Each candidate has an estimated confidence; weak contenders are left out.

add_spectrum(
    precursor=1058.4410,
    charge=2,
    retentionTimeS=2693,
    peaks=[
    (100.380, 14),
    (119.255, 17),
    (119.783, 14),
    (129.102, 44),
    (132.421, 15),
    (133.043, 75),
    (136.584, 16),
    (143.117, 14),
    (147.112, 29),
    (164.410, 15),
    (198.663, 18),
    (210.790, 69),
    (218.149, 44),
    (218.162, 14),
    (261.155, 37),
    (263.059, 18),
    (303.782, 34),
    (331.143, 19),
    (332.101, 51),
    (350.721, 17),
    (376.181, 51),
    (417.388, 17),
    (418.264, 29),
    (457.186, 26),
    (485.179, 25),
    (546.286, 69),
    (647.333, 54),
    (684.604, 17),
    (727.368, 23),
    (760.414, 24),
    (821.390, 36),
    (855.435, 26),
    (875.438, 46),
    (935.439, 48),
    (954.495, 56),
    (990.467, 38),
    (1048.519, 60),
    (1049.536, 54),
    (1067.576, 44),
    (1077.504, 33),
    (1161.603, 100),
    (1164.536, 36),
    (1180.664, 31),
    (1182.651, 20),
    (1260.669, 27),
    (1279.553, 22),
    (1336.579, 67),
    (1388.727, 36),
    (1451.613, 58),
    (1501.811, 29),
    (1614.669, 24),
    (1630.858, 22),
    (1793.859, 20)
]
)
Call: GLC(+57.02)GNYDGDSSN(+0.98)DLTGLDNK
Est. probability: 0.99
Calculated monoisotopic mass: 2114.8699 Da | Precursor mass error: -1.1 ppm | Matched intensity: 44% | Bond coverage: 15 of 19 | Protein match: Mucin-5AC-like (LOC116293413, A0A6P8HLS4) | Protein positions: 685-704 | Neutral mass: 2114.867 Da | Order not shown by the fragments: G1-C3, G4-N5, G16-L17
Annotated peaks: y1-H2O = 129.102, Imm-C(cam) = 133.043, a2 = 143.117, y1 = 147.112, y2 = 261.155, b3 = 331.143, internal C(+57.02)GN = 332.101, y3 = 376.181, b5-NH3 = 485.179, y5 = 546.286, y6 = 647.333, y7 = 760.414, y8 = 875.438, y9 = 990.467, y10 = 1077.504, y11 = 1164.536, y12 = 1279.553, y13 = 1336.579, y14 = 1451.613, y15 = 1614.669

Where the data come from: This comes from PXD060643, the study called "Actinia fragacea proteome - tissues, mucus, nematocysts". Source organism: Actinia fragacea. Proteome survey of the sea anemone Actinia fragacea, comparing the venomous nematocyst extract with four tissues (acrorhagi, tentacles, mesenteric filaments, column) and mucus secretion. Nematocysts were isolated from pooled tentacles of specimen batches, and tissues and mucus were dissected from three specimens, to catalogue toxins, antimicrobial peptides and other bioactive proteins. Recorded for this sample: extract: SDT buffer protein extract, trypsin digest. The protease used was trypsin. Precursors were fragmented using HCD; instrument: Q Exactive HF.